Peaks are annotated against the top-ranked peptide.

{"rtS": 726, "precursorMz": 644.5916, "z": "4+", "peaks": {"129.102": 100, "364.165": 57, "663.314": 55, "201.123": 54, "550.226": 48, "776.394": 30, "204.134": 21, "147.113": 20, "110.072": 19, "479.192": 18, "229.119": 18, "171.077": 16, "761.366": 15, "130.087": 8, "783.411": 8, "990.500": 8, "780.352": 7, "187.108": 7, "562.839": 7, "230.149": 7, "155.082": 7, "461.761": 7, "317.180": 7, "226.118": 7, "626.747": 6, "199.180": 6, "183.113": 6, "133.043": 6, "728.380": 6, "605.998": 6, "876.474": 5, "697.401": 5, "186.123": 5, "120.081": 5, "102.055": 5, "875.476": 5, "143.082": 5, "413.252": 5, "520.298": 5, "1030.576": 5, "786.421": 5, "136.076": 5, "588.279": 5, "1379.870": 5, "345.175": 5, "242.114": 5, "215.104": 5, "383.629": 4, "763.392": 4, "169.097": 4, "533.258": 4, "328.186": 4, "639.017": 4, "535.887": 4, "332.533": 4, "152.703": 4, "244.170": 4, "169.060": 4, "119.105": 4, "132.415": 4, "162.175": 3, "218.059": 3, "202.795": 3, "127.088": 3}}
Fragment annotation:
147.113  y(1) +K
204.134  y(2) +G
364.165  y(3) +C(+57.02)
479.192  y(4) +D
550.226  y(5) +A
663.314  y(6) +I
776.394  y(7) +I
875.476  y(8) +V
990.500  y(9) +D
786.421  y(14) 2+
229.119  b(2) +VE
761.366  b(7)
129.102  y(1)-H2O
130.087  y(1)-NH3
186.123  y(2)-H2O
187.108  y(2)-NH3
201.123  a(2)
215.104  int(DV)
218.059  int(C(+57.02)G)
230.149  int(TK)
317.180  int(STK)
328.186  int(DVI)
345.175  int(KTD)
102.055  imm(E)
133.043  imm(C(cam))
876.474  y(8) 13C
Putative IDs:
* VESTKTDSRDKPLKDVIIADC(+57.02)GK (0.99)
Calculated monoisotopic mass: 2574.3323 Da; Precursor mass error: +1.9 ppm; Intensity explained: 71%; Cleavages seen: 12 of 22; Organism: Homo sapiens; Precursor neutral mass: 2574.337 Da; Order taken from the database: V1-E2, S3-D7, S8-R9, D10-K14

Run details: The sample analysed here came from Homo sapiens. Sample details: material: primary fibroblasts; treatment: untreated control; extract: nuclear protein fraction; method: LC-MS/MS Q Exactive, data-dependent, label-free. Cleaved with trypsin. Which fragmentation method? HCD.